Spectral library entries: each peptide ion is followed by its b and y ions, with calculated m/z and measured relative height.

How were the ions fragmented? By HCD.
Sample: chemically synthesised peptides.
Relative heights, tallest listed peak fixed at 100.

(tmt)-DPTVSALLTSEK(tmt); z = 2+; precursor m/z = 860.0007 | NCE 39
-----
345.1971  100 <b1>
376.2757  48 <y1>
442.2499  4 <b2>
505.3183  12 <y2>
543.2976  15 <b3>
592.3503  17 <y3>
642.3660  11 <b4>
693.3980  23 <y4>
729.3980  12 <b5>
800.4351  21 <b6>
806.4821  15 <y5>
913.5192  17 <b7>
919.5662  7 <y6>
990.6033  5 <y7>
1026.6033  10 <b8>
1077.6353  11 <y8>
1127.6510  3 <b9>
1176.7037  3 <y9>
1374.8042  11 <y11>
-----

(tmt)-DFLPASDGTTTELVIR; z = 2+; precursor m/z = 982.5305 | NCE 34
-----
175.1190  17 <y1>
288.2030  4 <y2>
345.1971  43 <b1>
387.2714  3 <y3>
492.2656  70 <b2>
500.3555  13 <y4>
605.3496  100 <b3>
629.3981  2 <y5>
680.3594  3 <y13++>
702.4024  3 <b4>
730.4457  2 <y6>
773.4395  7 <b5>
831.4935  2 <y7>
932.5411  1 <y8>
975.4985  21 <b7>
989.5626  42 <y9>
1032.5199  2 <b8>
1104.5895  5 <y10>
1133.5676  2 <b9>
1191.6216  5 <y11>
1234.6154  1 <b10>
1262.6587  4 <y12>
1359.7114  53 <y13>
1472.7955  6 <y14>
1619.8639  5 <y15>
-----

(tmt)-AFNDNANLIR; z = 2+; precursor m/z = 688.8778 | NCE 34
-----
175.1190  100 <y1>
288.2030  10 <y2>
301.2073  64 <b1>
401.2871  9 <y3>
448.2757  23 <b2>
515.3300  4 <y4>
562.3187  15 <b3>
586.3671  8 <y5>
677.3456  84 <b4>
700.4100  97 <y6>
791.3885  18 <b5>
815.4370  8 <y7>
862.4257  17 <b6>
929.4799  13 <y8>
976.4686  36 <b7>
1076.5483  23 <y9>
1089.5526  20 <b8>
1202.6367  14 <b9>
-----

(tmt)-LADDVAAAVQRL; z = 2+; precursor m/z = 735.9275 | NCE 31
-----
343.2543  88 <b1>
414.2914  38 <b2>
529.3184  100 <b3>
644.3453  88 <b4>
670.3802  50 <b11++>
728.4413  12 <y7>
743.4137  12 <b5>
814.4508  12 <b6>
827.5098  50 <y8>
885.4879  12 <b7>
942.5367  38 <y9>
956.5250  25 <b8>
1128.6007  12 <y11>
-----

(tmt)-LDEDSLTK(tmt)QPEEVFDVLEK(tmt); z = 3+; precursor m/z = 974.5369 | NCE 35
-----
343.2543  35 <b1>
376.2757  100 <y1>
458.2812  65 <b2>
505.3183  52 <y2>
587.3238  12 <b3>
618.4024  51 <y3>
680.8898  43 <b8++>
702.3508  76 <b4>
717.4708  70 <y4>
744.9191  79 <b9++>
789.3828  17 <b5>
832.4977  29 <y5>
857.9668  25 <b11++>
902.4669  22 <b6>
922.4881  47 <b12++>
972.0223  20 <b13++>
979.5662  48 <y6>
1003.5145  15 <b7>
1010.5720  9 <y13++>
1078.6345  21 <y7>
1103.0699  43 <b15++>
1110.6300  19 <y15++>
1152.6042  8 <b16++>
1207.6771  16 <y8>
1360.7725  13 <b8>
1433.7726  66 <y10>
1488.8311  15 <b9>
1561.8311  9 <y11>
-----

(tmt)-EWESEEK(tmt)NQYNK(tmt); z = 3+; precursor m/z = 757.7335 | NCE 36
-----
359.2128  91 <b1>
376.2757  66 <y1>
490.3187  53 <y2>
545.2921  36 <b2>
626.8743  36 <y6++>
653.3820  59 <y3>
674.3347  64 <b3>
688.8585  36 <b7++>
691.3956  32 <y7++>
745.8800  36 <b8++>
755.9169  14 <y8++>
761.3668  19 <b4>
781.4406  100 <y4>
799.4329  62 <y9++>
809.9093  32 <b9++>
863.9542  30 <y10++>
890.4093  34 <b5>
891.4410  27 <b10++>
895.4835  36 <y5>
948.4624  28 <b11++>
956.9939  70 <y11++>
1019.4519  42 <b6>
-----

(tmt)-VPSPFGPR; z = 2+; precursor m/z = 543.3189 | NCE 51
-----
175.1190  32 <y1>
272.1717  18 <y2>
329.1932  18 <y3>
329.2386  100 <b1>
426.2914  10 <b2>
476.2616  9 <y4>
513.3234  65 <b3>
573.3143  22 <y5>
660.3464  9 <y6>
757.3992  29 <y7>
-----

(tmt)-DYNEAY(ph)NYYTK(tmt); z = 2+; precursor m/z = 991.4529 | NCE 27
-----
345.1971  100 <b1>
376.2757  84 <y1>
477.3234  77 <y2>
508.2605  50 <b2>
622.3034  40 <b3>
640.3867  49 <y3>
751.3460  74 <b4>
803.4501  27 <y4>
822.3831  33 <b5>
917.4930  43 <y5>
1065.4127  20 <b6>
1160.5227  23 <y6>
1179.4557  16 <b7>
1231.5598  54 <y7>
1360.6024  10 <y8>
1474.6453  18 <y9>
1505.5824  25 <b9>
1606.6300  12 <b10>
1637.7086  37 <y10>
-----

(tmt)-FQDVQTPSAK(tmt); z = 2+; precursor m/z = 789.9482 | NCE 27
-----
376.2757  42 <y1>
377.2386  38 <b1>
447.3128  9 <y2>
505.2972  20 <b2>
620.3242  100 <b3>
631.3976  90 <y4>
719.3926  32 <b4>
732.4453  37 <y5>
847.4511  26 <b5>
860.5039  25 <y6>
948.4988  28 <b6>
959.5723  37 <y7>
1074.5992  7 <y8>
1202.6578  8 <y9>
-----